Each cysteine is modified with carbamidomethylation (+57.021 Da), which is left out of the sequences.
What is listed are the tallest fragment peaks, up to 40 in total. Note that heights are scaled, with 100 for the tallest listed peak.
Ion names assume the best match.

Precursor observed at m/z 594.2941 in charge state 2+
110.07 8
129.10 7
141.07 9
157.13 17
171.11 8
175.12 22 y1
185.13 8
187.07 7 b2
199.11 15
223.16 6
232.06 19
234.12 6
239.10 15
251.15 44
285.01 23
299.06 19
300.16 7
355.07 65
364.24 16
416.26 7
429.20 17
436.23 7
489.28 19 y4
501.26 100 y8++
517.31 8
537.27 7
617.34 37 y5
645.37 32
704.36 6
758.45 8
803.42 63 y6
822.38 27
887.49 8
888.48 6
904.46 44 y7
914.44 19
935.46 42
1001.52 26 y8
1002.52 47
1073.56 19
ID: ADPTWQNSIR - almost certain
Modified residues: none; Elemental formula: C51H78N16O17; Calculated mass: 1186.5731 Da; Share of listed intensity explained: 36%; Cleavages seen: 6 of 9; Species: Homo sapiens; Observed mass: 1186.574 Da

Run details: The specimen is from Homo sapiens. Fragmentation method: HCD.